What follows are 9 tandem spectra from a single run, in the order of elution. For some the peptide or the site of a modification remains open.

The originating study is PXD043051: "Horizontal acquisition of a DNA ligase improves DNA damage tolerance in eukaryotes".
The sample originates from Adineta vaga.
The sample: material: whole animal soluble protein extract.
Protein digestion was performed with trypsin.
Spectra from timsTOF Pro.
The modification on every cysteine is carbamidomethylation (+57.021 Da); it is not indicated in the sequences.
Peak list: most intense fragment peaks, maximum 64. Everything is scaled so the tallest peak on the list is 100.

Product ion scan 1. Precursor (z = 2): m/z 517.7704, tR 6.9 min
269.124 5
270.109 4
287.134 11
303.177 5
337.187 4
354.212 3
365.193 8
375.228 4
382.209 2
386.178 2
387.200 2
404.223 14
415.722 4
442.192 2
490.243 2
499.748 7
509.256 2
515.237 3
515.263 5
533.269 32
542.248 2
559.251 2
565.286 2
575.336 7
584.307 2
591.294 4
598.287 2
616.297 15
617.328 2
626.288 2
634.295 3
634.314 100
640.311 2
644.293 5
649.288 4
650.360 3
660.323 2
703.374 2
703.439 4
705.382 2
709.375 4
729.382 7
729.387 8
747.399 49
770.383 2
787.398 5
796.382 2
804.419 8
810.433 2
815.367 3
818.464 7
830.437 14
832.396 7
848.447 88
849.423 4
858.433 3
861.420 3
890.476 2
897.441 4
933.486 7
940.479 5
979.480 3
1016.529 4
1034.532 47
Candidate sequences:
* TDDKSLVEK	90%
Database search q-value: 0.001
What each peak is: y8 at 933.49, y5 at 575.34, y7 at 818.46, y3 at 375.23, y6 at 703.44, b6 at 660.32, precursor-NH3++ at 509.26, b4-H2O at 442.19

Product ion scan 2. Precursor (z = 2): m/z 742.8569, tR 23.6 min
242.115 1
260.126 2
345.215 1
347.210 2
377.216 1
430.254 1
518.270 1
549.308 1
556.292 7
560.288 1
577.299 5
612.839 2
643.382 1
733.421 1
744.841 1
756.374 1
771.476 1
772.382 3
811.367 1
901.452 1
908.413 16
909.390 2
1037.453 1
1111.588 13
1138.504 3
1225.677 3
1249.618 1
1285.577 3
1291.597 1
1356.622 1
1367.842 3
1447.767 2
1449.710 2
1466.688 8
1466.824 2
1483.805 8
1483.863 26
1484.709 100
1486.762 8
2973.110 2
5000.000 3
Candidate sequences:
* KAFTEPTM(+15.99)ADTTR	90%
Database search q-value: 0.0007
What each peak is: precursor at 1484.71, y8 at 908.41, b5 at 577.30, y10 at 1138.50, y11 at 1285.58, b3 at 347.21, y9 at 1037.45, a5 at 549.31, y3 at 377.22, y7 at 811.37, y12 at 1356.62

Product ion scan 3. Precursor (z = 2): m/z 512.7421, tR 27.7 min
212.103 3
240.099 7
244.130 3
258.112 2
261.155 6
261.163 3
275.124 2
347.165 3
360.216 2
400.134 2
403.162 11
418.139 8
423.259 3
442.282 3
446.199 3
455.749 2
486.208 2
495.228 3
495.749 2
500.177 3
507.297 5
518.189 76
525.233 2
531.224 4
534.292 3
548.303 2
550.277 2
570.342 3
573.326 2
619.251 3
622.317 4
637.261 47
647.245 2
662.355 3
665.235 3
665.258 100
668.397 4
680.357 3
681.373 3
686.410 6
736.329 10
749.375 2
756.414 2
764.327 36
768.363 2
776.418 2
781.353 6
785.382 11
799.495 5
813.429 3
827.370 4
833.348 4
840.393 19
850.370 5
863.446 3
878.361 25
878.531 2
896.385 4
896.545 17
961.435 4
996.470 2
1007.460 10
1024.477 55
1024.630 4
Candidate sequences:
* (-17.03)-QQYDFVNK	99%
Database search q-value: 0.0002
What each peak is: b5 at 665.26, b4 at 518.19, precursor at 1024.48, a5 at 637.26, b6 at 764.33, b7 at 878.36, y6 at 785.38, b3 at 403.16, a6 at 736.33, b2 at 240.10, y2 at 261.16, y4 at 507.30, a7 at 850.37, y5 at 622.32, y2-NH3 at 244.13, b4-H2O at 500.18, a2 at 212.10, b5-H2O at 647.25, y6-NH3 at 768.36, internal YDFV at 525.23
Another precursor seems to contribute: KPIIESPLK, charge 2, m/z 512.82; its peaks: y5 at 573.33, b6 at 668.40, y6 at 686.41, y7 at 799.50, b8 at 878.53, y8 at 896.55

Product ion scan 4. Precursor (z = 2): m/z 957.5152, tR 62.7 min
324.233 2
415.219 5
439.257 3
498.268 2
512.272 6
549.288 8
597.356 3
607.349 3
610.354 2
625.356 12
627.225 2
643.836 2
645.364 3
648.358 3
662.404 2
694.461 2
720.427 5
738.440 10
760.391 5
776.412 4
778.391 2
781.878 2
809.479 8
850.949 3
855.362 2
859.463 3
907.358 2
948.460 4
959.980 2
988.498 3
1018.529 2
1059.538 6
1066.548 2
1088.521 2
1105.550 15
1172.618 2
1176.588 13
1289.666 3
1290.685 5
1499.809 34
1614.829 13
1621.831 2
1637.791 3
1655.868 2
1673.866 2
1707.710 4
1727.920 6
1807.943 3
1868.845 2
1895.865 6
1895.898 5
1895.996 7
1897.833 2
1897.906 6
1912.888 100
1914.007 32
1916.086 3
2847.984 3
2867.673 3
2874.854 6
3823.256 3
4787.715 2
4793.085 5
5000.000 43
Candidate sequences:
* SVIDPILASNENVSSQIK	90%
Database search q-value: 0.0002
What each peak is: y14 at 1499.81, y10 at 1105.55, y15 at 1614.83, y11 at 1176.59, b6 at 625.36, b7 at 738.44, b8 at 809.48, y16 at 1727.92, b5 at 512.27, b4 at 415.22, b7-H2O at 720.43, internal IDPI at 439.26, b6-H2O at 607.35, y12 at 1289.67, b16-NH3 at 1637.79, y10-NH3 at 1088.52
Another precursor seems to contribute: GFFCDNLAEVDDNLRK, charge 2, m/z 956.95; its peaks: b5 at 627.23, y5 at 645.36, y6 at 760.39, y7 at 859.46, y9 at 1059.54

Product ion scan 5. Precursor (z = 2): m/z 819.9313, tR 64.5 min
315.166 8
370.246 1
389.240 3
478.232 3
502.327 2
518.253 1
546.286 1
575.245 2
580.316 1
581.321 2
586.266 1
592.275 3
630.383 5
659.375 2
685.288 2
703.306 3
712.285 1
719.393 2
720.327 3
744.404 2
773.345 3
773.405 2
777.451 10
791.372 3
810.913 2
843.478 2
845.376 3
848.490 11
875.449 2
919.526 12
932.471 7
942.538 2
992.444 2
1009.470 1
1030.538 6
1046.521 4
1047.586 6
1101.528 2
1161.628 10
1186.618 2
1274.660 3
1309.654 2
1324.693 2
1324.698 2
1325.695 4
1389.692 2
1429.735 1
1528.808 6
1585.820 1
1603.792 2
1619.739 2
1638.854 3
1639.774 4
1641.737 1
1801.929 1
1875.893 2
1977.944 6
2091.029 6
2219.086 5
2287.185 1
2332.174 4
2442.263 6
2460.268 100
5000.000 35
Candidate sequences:
* SNIYNQAAFQIEIK	99%
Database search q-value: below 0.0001
What each peak is: y8 at 919.53, y7 at 848.49, y10 at 1161.63, y6 at 777.45, b3 at 315.17, y9 at 1047.59, y5 at 630.38, precursor at 1638.85, b4 at 478.23, b7 at 791.37, y3 at 389.24, b5 at 592.28, b6-NH3 at 703.31, b6 at 720.33, b8-NH3 at 845.38, y4 at 502.33, y11 at 1324.69, b9-NH3 at 992.44, b5-NH3 at 575.25, y10++ at 581.32, y12++ at 719.39, b9 at 1009.47
Another precursor seems to contribute: KLQITCVVEDDKVGTDLLEER, charge 3, m/z 820.76; its peaks: b3 at 370.25, y4 at 546.29, y5 at 659.38, b7 at 843.48, y7 at 875.45, y8 at 932.47, b10 at 1186.62, y11 at 1274.66, y12 at 1389.69, b12 at 1429.74, b13 at 1528.81, b14 at 1585.82, y17 at 1977.94, y18 at 2091.03, y19 at 2219.09, y20 at 2332.17

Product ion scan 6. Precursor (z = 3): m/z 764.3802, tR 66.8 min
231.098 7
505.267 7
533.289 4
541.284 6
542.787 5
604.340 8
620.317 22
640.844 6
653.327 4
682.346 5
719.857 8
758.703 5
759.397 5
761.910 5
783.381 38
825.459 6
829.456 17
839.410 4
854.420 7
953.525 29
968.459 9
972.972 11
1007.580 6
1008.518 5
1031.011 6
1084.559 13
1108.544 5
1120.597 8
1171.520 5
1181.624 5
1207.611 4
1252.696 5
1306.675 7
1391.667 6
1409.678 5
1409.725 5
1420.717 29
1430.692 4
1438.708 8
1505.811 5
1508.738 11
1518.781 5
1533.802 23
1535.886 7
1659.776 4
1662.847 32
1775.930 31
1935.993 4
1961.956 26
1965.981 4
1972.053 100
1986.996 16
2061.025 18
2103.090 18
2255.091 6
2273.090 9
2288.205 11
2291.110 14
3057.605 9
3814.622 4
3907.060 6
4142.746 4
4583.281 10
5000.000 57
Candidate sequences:
* TEVPPHLYAISDNAYSNMLR	90%
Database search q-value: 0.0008
What each peak is: y6 at 783.38, y17 at 1961.96, y5 at 620.32, y18 at 2061.03, precursor at 2291.11, b14 at 1508.74, y17-NH3++ at 972.97, y8 at 968.46, b2 at 231.10, y7 at 854.42, y18++ at 1031.01, precursor-NH3+++ at 758.70, b9 at 1008.52, y4 at 533.29, b12-H2O++ at 653.33

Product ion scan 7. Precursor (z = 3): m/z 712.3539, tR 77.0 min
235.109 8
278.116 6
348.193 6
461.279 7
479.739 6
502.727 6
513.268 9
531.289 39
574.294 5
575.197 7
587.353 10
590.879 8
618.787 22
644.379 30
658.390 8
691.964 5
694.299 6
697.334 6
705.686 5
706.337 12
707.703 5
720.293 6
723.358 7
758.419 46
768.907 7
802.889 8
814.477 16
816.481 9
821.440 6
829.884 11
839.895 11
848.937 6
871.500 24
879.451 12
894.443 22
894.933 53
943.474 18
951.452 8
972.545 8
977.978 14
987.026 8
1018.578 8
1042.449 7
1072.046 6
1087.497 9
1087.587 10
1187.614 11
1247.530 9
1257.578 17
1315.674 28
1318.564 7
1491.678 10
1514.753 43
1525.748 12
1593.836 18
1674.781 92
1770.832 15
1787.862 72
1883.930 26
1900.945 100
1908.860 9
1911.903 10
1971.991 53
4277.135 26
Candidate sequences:
* YALLCAQHCFLNLGDLAR	99%
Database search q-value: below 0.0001
What each peak is: y16 at 1900.95, y14 at 1674.78, y15 at 1787.86, y17 at 1971.99, y7 at 758.42, y13 at 1514.75, y5 at 531.29, y6 at 644.38, y11 at 1315.67, y16-NH3 at 1883.93, y8 at 871.50, y15++ at 894.44, y15-NH3 at 1770.83, y17-NH3++ at 977.98, b12 at 1491.68, y5-H2O at 513.27, b10-NH3 at 1247.53, y9 at 1018.58, b2 at 235.11, b13++ at 802.89, b4 at 461.28, b3 at 348.19

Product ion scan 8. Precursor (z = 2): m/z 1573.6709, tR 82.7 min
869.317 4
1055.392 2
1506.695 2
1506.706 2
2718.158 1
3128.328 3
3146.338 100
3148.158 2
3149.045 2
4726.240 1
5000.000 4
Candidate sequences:
* EDLAALEKDYEEVGVDSVEGEGEGEGEEY	60%
What each peak is: precursor at 3146.34, y8 at 869.32, y10 at 1055.39, y25 at 2718.16

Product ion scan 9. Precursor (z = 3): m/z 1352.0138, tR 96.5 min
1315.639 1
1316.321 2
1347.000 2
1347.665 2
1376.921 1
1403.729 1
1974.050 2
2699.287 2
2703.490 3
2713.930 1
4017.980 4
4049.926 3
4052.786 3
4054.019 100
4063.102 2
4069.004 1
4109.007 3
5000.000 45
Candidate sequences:
* YEPDLVCTAISPHMPAGQLPQFFVLQTVGSLAEANPR	60%
What each peak is: precursor at 4054.02, b24 at 2699.29, y18 at 1974.05